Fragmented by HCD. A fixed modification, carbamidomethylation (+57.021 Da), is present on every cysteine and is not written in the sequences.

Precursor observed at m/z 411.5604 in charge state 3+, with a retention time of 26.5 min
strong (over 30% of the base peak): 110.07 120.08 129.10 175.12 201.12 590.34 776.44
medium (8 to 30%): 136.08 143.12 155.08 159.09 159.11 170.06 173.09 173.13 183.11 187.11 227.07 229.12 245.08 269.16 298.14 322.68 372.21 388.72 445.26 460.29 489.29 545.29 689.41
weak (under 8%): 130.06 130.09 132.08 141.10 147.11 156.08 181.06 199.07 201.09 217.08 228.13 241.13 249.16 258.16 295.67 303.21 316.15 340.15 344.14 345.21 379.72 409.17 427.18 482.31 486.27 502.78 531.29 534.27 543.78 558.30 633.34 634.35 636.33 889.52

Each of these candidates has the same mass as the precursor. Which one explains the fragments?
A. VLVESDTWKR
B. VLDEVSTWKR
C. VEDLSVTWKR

VEDLSVTWKR, listed as C. Count the b and y ions that match: 5 for A, 7 for B and 14 for C.

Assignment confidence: near certain
Fragment ions: 175.12 -> y1, 303.21 -> y2, 489.29 -> y3, 590.34 -> y4, 295.67 -> y4++, 689.41 -> y5, 345.21 -> y5++, 776.44 -> y6, 388.72 -> y6++, 889.52 -> y7, 445.26 -> y7++, 502.78 -> y8++, 229.12 -> b2, 344.14 -> b3, 379.72 -> y6-H2O++, 558.30 -> y9-H2O++, 201.12 -> a2, 316.15 -> a3, 159.11 -> int SV-CO, 187.11 -> int SV, 217.08 -> int ED-CO, 227.07 -> int ED-H2O, 245.08 -> int ED, 159.09 -> imm. W